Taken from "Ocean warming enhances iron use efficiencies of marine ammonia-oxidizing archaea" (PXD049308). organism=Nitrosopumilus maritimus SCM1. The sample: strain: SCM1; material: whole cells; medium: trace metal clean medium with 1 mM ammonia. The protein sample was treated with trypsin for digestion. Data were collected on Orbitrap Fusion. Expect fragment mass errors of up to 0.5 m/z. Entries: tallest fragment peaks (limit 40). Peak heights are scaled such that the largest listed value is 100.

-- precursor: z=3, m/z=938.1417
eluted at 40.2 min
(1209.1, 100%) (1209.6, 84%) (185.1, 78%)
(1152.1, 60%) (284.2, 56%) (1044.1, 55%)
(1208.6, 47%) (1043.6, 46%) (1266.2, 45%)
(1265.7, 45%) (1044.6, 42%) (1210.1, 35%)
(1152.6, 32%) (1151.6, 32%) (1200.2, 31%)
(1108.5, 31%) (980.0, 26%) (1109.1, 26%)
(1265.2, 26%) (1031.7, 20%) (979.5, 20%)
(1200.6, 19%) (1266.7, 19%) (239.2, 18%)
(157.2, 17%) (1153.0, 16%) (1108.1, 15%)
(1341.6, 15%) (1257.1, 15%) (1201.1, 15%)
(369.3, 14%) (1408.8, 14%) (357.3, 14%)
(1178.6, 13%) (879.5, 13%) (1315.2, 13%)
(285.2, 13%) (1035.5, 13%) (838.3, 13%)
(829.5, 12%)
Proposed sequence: IAVINSEGASTLSDLYNGKFEGEELR (0.90)
PTMs: none | Chemical formula: C122H194N32O44 | Calculated mass: 2811.3927 Da | Cleavages seen: 9 of 25 | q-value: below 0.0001 | From protein: Threonine synthase (Nmar_0833, A9A5L8) | Position in protein: 287-312 | Taxon: Nitrosopumilus maritimus | Neutral mass: 2811.403 Da
Labelled peaks:
- 157.2: a2 or y1-18
- 185.1: b2
- 284.2: b3
- 369.3: a4
- 879.5: y7
- 979.5: y17^2+
- 1043.6: b11 or y19^2+
- 1108.1: y20^2+
- 1151.6: y21^2+
- 1178.6: y10
- 1208.6: y22^2+
- 1265.2: y23^2+
- 1341.6: y11